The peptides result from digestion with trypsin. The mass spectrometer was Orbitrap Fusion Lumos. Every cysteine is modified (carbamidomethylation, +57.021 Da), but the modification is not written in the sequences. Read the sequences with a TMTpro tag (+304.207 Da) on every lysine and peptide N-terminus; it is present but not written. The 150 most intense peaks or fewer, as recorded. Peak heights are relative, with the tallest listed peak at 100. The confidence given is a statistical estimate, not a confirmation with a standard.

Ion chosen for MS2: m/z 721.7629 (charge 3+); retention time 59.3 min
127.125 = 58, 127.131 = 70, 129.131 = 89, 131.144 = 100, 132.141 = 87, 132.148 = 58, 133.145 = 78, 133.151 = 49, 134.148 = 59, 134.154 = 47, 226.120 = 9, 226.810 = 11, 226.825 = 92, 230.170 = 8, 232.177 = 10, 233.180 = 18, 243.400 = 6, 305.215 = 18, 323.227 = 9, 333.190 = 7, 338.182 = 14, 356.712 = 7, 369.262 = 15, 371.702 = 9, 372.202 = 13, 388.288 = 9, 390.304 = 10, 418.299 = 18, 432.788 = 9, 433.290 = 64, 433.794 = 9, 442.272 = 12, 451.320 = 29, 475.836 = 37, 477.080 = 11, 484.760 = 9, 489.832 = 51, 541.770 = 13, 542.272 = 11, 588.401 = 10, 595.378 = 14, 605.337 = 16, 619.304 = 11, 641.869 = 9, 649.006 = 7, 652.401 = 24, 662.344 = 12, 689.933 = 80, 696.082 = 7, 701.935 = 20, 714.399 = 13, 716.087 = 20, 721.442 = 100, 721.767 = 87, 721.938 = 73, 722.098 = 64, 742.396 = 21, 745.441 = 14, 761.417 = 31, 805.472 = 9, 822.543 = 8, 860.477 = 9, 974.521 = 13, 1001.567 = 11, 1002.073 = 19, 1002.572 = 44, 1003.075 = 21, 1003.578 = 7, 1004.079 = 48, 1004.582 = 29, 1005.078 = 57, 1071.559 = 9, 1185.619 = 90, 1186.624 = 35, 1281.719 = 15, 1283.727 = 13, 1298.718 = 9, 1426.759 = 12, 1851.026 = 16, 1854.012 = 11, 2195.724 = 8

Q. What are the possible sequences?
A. KQIPNNVVSLESAR
Reliability: 99%

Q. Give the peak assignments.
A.
  131.144 reporter
  1185.619 y11
  129.131 reporter
  132.141 reporter
  133.145 reporter
  127.131 reporter
  433.290 b2^2
  134.148 reporter
  132.148 reporter
  127.125 reporter
  489.832 b3^2
  133.151 reporter
  134.154 reporter
  1186.624 y11 M+1
  761.417 y7
  652.401 b6^2
  716.087 prec-NH3^3
  701.935 b7^2
  305.215 tag ion
  369.262 b1^2
  595.378 b5^2
  372.202 y7-H2O^2
  974.521 y9
  662.344 y6
  1426.759 y13
  1298.718 y12
  860.477 y8
  433.794 b2^2 M+1
  333.190 y3